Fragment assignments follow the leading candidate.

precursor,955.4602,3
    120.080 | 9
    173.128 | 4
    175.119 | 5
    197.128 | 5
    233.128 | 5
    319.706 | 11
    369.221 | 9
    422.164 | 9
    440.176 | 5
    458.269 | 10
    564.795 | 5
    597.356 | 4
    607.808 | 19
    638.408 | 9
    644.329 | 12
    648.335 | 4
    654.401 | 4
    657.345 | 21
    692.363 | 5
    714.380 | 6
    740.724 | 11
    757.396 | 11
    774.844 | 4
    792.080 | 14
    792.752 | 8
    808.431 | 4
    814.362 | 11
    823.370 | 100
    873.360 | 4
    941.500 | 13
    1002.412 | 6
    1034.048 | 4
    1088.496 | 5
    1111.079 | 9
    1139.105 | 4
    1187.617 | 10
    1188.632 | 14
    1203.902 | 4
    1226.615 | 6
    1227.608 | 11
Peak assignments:
y1: 175.119
y3: 369.221
y5: 638.408
y5++: 319.706
y11++: 607.808
y12++: 657.345
y14++: 757.396
y18++: 941.500
y23++: 1139.105
y24++: 1187.617
y12-H2O++: 648.335
Top hit: DSC[Carbamidomethyl]QPGPGPSPGLTSIVSGTSEDLRPPR
Estimated confidence: 0.90
Lower-ranked matches: none found
Modified residues: carbamidomethylation on C3
Molecular formula: C119H194N36O44S
Explained intensity: 28%
Bond coverage: 9 of 27
Protein: Zinc finger protein 414 (ZNF414, Q96IQ9)
Protein positions: 73-100
Taxon: Homo sapiens
Residues whose order the peaks leave open: D1-Q4, G6-S10, P11-T14, S15-I16, S18-D23, L24-R25

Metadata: The sample analysed here came from Homo sapiens. Fragmentation = HCD.